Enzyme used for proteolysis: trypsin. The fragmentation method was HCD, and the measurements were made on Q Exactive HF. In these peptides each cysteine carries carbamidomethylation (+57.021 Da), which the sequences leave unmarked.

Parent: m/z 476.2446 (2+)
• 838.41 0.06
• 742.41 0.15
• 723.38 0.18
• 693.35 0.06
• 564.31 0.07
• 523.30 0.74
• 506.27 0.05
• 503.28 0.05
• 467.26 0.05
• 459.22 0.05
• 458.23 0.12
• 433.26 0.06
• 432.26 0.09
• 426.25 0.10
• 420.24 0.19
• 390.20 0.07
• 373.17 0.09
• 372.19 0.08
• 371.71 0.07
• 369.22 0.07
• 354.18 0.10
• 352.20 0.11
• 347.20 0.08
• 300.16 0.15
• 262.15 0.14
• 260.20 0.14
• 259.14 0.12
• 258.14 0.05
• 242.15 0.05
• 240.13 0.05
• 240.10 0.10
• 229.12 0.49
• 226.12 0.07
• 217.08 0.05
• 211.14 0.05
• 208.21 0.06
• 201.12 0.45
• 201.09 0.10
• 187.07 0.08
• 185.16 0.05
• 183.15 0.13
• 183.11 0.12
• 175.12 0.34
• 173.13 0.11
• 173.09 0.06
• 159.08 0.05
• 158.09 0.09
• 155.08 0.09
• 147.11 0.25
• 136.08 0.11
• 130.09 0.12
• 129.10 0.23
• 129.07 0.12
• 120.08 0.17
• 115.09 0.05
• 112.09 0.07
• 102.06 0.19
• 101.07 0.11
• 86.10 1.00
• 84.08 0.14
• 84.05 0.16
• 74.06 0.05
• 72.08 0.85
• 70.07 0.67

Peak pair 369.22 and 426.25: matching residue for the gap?
The step is 57.03; glycine (G) has residue mass 57.02 and matches it.

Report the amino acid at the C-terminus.
Arginine, written R.

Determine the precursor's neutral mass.
The value is 950.475 Da, the product of (m/z − 1.00728) and 2.

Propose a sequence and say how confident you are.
{"LDAEPGPPR": "confident"}

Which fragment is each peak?
  70.07 imm P
  84.05 imm E-18
  86.10 imm L/I
  102.06 imm E
  112.09 imm R-17
  155.08 internal PG
  158.09 y1-17
  159.08 internal DA-28
  173.09 internal AE-28
  175.12 y1
  187.07 internal DA
  201.09 internal AE
  201.12 a2
  229.12 b2
  300.16 b3
  352.20 y3-17
  369.22 y3
  426.25 y4
  506.27 y5-17
  523.30 y5
  723.38 y7
  838.41 y8

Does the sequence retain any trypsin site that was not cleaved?
Zero.

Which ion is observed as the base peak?
At m/z 86.10: imm L/I, corresponding to the immonium ion of leucine or isoleucine.

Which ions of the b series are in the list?
b2 and b3.

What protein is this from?
Phenylalanine--tRNA ligase alpha subunit (FARSA, A0ABI8ARW3), residues 546 to 554.